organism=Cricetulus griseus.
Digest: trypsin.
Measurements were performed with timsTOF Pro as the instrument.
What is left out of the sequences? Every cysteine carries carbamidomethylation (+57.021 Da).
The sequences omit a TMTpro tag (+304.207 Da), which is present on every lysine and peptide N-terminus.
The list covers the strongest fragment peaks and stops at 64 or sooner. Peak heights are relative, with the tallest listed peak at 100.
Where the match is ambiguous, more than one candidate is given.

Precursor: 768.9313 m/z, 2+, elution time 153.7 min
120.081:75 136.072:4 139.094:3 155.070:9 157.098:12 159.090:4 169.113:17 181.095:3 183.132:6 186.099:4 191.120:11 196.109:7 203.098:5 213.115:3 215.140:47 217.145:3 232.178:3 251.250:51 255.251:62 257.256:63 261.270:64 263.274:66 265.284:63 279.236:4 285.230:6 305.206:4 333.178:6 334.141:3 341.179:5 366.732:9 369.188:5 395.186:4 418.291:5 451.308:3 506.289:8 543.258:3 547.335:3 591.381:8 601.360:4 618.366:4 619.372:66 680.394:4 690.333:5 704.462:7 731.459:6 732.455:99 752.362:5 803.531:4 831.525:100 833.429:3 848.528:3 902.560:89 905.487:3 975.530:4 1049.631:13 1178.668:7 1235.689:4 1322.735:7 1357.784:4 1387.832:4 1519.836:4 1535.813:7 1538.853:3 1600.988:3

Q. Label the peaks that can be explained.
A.
y2: 215.140
b3: 506.289
b4: 619.372
b5: 732.455
b6: 831.525
b7: 902.560
b8: 1049.631
b9: 1178.668
b10: 1235.689
b11: 1322.735
y4-18: 341.179
b4-18: 601.360
a4: 591.381
a5: 704.462
a6: 803.531
int. FEG: 334.141
Imm-F: 120.081

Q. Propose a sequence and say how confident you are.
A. GGSLIVAFEGSPV (0.99)

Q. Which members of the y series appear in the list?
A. y2.

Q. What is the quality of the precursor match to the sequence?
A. The computed m/z is 768.9333; the error is therefore -2.6 ppm.

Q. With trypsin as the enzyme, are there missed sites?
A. None present.

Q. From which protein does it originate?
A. Destrin (Dstn, G3GVX2), residues 153 to 165.